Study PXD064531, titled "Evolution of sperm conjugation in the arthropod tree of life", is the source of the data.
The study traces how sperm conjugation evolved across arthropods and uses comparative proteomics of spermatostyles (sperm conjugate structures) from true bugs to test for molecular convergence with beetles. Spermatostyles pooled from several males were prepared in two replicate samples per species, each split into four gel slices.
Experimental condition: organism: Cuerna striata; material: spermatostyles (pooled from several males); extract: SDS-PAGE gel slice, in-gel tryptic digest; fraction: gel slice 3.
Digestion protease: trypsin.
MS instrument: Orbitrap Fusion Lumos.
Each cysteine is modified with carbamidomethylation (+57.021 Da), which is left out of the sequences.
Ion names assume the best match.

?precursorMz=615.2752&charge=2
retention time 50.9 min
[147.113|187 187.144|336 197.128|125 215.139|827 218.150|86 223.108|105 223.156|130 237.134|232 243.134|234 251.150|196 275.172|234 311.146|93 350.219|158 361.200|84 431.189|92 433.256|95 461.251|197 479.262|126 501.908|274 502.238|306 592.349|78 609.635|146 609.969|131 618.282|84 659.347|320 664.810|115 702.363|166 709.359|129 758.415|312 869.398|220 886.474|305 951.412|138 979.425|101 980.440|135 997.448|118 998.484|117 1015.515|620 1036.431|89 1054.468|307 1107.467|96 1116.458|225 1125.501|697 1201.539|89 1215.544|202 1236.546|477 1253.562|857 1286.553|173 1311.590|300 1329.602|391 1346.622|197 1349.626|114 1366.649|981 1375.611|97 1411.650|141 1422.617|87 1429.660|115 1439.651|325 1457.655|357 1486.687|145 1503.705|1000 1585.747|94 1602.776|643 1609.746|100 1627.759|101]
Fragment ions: 223.11: a2, 431.19: y4
Candidate sequences:
  YSYNSLASTSH, low
Precursor neutral mass: 1228.536 Da
Apparently also in the isolation window: TLEQVNEQLR/2 at m/z 615.33, with 215.14: b2, 659.35: y5, 758.42: y6, 886.47: y7, 1015.52: y8